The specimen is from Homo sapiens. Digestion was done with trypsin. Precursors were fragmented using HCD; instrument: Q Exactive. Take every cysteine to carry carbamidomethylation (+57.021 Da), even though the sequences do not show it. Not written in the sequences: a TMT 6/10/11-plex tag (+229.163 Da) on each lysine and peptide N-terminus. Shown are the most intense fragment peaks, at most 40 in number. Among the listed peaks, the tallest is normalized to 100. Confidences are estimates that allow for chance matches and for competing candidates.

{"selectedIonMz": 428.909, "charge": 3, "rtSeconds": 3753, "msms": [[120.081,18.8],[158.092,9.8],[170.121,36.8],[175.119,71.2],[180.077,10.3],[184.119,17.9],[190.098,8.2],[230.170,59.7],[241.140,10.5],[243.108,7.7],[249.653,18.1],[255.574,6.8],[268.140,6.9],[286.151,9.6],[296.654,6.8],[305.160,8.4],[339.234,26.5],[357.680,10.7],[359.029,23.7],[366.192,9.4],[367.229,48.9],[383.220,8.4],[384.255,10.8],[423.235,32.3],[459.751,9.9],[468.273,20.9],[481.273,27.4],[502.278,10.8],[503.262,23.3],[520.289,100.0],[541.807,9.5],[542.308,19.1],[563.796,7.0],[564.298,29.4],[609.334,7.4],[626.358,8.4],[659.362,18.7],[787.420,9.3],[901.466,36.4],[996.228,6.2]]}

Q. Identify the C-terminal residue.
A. Arginine, i.e. R.

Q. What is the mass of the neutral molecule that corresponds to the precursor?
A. 1283.705 Da. Working: subtract the proton mass 1.00728 from the m/z, then multiply by 3.

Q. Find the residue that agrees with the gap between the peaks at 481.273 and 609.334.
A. It works out to 128.061, which fits glutamine (Q) (residue mass 128.059).

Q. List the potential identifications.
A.
* HNQRPTFR (99%)

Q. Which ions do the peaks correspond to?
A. [(120.081, "imm(F)"), (158.092, "y1-NH3"), (175.119, "y1"), (184.119, "b1²⁺"), (230.170, "cleaved tag"), (241.140, "b2²⁺"), (243.108, "int. NQ"), (296.654, "b3-NH3²⁺"), (305.160, "y2-NH3"), (339.234, "a1"), (367.229, "b1"), (383.220, "b4²⁺"), (423.235, "y3"), (459.751, "y7²⁺"), (481.273, "b2"), (502.278, "y4-H2O"), (503.262, "y4-NH3"), (520.289, "y4"), (609.334, "b3"), (659.362, "y5-NH3"), (787.420, "y6-NH3"), (901.466, "y7-NH3")]

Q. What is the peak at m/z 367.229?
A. The peak at m/z 367.229 is b1: the first residue (H), charge 1+.

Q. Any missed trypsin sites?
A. None.